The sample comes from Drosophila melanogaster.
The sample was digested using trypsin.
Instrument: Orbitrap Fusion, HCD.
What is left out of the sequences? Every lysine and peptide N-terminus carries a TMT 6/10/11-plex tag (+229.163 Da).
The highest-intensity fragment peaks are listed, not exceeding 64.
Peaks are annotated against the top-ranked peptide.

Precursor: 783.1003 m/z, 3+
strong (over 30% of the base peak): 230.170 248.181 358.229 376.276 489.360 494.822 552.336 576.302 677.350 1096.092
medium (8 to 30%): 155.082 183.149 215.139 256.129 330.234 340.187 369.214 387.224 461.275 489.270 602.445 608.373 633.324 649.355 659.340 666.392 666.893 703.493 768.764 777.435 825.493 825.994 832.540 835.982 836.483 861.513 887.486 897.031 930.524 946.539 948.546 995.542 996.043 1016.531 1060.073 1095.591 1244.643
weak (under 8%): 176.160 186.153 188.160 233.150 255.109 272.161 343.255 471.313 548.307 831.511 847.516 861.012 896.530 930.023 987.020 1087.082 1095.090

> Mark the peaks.
376.28 y1+, 489.36 y2+, 602.45 y3+, 703.49 y4+, 832.54 y5+, 494.82 y6++, 552.34 y7++, 666.39 y9++, 835.98 y12++, 930.02 y14++, 995.54 y15++, 358.23 b1+, 489.27 b2+, 576.30 b3+, 677.35 b4+, 887.49 b6+, 1016.53 b7+, 1244.64 b9+, 987.02 y15-NH3++, 659.34 b4-H2O+, 330.23 a1+, 461.28 a2+, 548.31 a3+, 649.36 a4+, 777.44 parent-NH3+++, 215.14 internal TL, 340.19 internal PIE, 230.17 whole tag, 666.89 y9++ isotope, 836.48 y12++ isotope

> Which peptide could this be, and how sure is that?
QMSTPIELDDRETLIK - near certain